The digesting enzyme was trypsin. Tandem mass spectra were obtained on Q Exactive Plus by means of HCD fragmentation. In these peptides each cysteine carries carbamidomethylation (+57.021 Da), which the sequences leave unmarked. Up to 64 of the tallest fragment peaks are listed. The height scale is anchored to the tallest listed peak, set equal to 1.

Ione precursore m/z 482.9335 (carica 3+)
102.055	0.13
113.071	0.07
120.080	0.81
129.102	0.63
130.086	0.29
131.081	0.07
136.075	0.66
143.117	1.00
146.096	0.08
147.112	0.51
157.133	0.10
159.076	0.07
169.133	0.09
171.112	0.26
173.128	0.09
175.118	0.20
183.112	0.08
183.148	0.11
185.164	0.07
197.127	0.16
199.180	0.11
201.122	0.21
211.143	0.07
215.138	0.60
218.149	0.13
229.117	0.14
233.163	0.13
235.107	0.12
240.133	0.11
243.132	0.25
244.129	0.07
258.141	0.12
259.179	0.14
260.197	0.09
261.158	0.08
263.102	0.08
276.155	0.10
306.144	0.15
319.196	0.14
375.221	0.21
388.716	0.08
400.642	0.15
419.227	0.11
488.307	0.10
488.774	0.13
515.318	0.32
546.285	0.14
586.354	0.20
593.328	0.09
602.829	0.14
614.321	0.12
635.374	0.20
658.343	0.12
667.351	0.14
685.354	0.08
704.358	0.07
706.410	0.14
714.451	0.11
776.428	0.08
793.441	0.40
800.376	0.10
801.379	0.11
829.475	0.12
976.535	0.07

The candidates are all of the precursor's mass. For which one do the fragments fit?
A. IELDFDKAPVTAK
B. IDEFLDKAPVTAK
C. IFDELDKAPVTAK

Answer: A

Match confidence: 99%
Labelled peaks: 102.055 = immonium E; 120.080 = immonium F; 129.102 = y1-18; 130.086 = y1-17; 147.112 = y1; 201.122 = y2-17; 215.138 = a2; 218.149 = y2; 243.132 = b2; 319.196 = y3; 488.774 = y9(2+); 515.318 = y5; 546.285 = y10(2+); 586.354 = y6; 602.829 = y11(2+); 658.343 = y12-18(2+); 667.351 = y12(2+); 714.451 = y7; 829.475 = y8; 976.535 = y9